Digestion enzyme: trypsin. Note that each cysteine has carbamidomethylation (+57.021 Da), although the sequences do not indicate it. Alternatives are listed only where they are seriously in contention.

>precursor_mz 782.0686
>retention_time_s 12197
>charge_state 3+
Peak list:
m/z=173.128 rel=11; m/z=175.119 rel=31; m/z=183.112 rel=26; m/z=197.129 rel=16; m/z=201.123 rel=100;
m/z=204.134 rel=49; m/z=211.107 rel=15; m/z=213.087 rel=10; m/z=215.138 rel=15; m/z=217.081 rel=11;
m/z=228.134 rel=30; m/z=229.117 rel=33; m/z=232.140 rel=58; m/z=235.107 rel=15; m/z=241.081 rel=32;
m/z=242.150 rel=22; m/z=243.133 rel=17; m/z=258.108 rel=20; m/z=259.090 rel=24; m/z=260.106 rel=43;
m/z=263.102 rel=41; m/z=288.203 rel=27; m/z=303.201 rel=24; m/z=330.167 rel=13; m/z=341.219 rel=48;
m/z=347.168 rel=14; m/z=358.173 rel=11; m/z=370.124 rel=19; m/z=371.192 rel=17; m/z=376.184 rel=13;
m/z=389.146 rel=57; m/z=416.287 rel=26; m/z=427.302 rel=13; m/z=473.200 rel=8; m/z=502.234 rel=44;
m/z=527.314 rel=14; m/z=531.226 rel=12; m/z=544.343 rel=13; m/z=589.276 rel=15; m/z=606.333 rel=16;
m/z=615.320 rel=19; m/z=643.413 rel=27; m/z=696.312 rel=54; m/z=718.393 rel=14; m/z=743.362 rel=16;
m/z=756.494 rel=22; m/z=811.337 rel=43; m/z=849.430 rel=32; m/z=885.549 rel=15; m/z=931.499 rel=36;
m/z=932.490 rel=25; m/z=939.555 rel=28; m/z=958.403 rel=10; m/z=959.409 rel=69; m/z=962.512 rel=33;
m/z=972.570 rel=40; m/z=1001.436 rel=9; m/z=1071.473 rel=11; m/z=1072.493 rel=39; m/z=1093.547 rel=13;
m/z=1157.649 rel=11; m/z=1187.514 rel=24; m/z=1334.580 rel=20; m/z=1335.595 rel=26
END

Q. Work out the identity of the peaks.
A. 204.134: y_2 +GK; 303.201: y_3 +V; 416.287: y_4 +L; 544.343: y_5 +Q; 643.413: y_6 +V; 756.494: y_7 +I; 885.549: y_8 +E; 972.570: y_9 +S; 260.106: b_2 +MQ; 389.146: b_3 +E; 502.234: b_4 +I; 615.320: b_5 +L; 743.362: b_6 +Q; 527.314: y_5-NH3; 330.167: internal ELS; 341.219: internal IVQ; 371.192: internal QEI

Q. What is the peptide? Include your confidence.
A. MQEILQEEEELSEIVQLVGK
P(correct): 0.99

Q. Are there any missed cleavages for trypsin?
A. There are none.

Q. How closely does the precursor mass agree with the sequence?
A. Taking 782.0699 as the calculated m/z, the error equals -1.7 ppm.

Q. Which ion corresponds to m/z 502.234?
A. The m/z 502.234 peak is b_4, meaning the first 4 residues (MQEI), charge 1+.